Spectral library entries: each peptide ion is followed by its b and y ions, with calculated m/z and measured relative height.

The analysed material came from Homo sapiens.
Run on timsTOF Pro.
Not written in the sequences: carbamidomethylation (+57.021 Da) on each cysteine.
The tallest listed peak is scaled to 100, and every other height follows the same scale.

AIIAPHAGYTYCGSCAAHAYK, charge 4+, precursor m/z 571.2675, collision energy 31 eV
589.309 <100>(y5) 310.176 <72>(y2) 820.377 <69>(y7) 381.213 <67>(y3) 964.431 <33>(y9)
1124.461 <28>(y10) 518.272 <10>(y4)

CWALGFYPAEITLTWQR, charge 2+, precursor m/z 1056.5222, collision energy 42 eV
703.389 <100>(y5) 804.436 <92>(y6) 1117.600 <80>(y9) 590.305 <75>(y4) 1214.653 <72>(y10)
418.154 <62>(b3) 531.238 <62>(b4) 898.392 <61>(b7) 1377.716 <58>(y11) 347.117 <46>(b2)
1694.890 <45>(y14) 735.328 <39>(b6) 1046.563 <39>(y8) 917.520 <35>(y7) 588.260 <32>(b5)
1308.608 <15>(b11) 1581.806 <15>(y13) 1524.785 <13>(y12)

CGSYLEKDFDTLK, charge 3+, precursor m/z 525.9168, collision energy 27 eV
636.330 <100>(y10++) 623.340 <86>(y5) 477.205 <85>(b8++) 554.798 <82>(y9++) 708.356 <59>(y12++)
738.367 <59>(y6) 679.846 <52>(y11++) 1108.589 <52>(y9) 468.155 <41>(b4) 866.462 <39>(y7)
476.271 <29>(y4)

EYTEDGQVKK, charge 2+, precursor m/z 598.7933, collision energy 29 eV
674.383 <100>(y6) 559.356 <79>(y5) 803.426 <48>(y7) 904.473 <44>(y8) 394.161 <33>(b3)
823.310 <32>(b7) 374.276 <29>(y3) 275.208 <18>(y2) 502.335 <9>(y4)